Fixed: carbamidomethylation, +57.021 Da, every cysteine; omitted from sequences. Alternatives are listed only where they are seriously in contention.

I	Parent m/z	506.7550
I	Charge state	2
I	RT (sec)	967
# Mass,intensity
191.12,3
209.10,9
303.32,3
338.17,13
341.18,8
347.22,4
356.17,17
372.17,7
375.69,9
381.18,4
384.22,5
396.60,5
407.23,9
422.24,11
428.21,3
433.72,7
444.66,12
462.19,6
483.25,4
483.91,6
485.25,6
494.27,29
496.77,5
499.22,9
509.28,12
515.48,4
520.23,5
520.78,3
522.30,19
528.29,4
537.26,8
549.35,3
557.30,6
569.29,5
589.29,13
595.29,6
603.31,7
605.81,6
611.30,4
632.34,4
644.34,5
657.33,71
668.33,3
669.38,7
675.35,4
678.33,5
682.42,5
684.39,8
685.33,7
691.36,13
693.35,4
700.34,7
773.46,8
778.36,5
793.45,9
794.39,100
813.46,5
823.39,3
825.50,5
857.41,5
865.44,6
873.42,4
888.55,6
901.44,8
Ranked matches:
- FAHYATFR [probable]
Monoisotopic mass: 1011.4926 Da; Bonds covered: 4 of 7; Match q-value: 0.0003; Protein match: Ficolin-3 (FCN3, O75636); Organism: Homo sapiens; Precursor neutral mass: 1011.495 Da; Peptide ends: one end was not made by the enzyme
Peak annotations:
* 191.12 = a2+
* 356.17 = b3+
* 372.17 = int AHY
* 494.27 = y4+
* 657.33 = y5+
* 794.39 = y6+
* 865.44 = y7+

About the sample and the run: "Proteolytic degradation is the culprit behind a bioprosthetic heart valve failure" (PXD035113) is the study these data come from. Sampled organism(s): Homo sapiens. The peptides come from proteins digested with trypsin. Note that the instrument was maXis.